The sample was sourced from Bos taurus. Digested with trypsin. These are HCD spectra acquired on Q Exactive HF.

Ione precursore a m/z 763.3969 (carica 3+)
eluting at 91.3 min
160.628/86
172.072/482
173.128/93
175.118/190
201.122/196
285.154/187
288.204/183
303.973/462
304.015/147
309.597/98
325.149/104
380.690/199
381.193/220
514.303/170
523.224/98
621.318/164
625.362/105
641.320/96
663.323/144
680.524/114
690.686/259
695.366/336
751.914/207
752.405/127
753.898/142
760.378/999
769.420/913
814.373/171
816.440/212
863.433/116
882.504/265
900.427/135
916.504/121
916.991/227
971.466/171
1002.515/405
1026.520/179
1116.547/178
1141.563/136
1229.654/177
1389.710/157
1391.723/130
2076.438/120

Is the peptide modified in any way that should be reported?
Yes, it carries carbamidomethylation on C11.

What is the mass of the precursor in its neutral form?
2287.169 Da, the result of (m/z minus 1.00728) times 3.

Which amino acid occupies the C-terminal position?
Residue: arginine (R).

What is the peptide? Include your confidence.
GNLGDTVELPC[Carbamidomethyl]HLLPSAPEIR 99%

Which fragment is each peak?
- b14^2, 760.38
- y7, 769.42
- b2, 172.07
- y18^2, 1002.52
- y12^2, 695.37
- y8, 882.50
- y14^2, 816.44
- y13^2, 751.91
- internal TV, 201.12
- y1, 175.12
- b3, 285.15
- y2, 288.20
- y4, 514.30
- internal PC[Carbamidomethyl]HLL, 621.32
- y12, 1389.71
- y7-NH3, 752.41
- y16^2, 916.50
- b4-NH3, 325.15
- internal TV-CO, 173.13

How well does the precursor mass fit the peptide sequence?
We calculate m/z 763.3950, so the error is +2.5 ppm.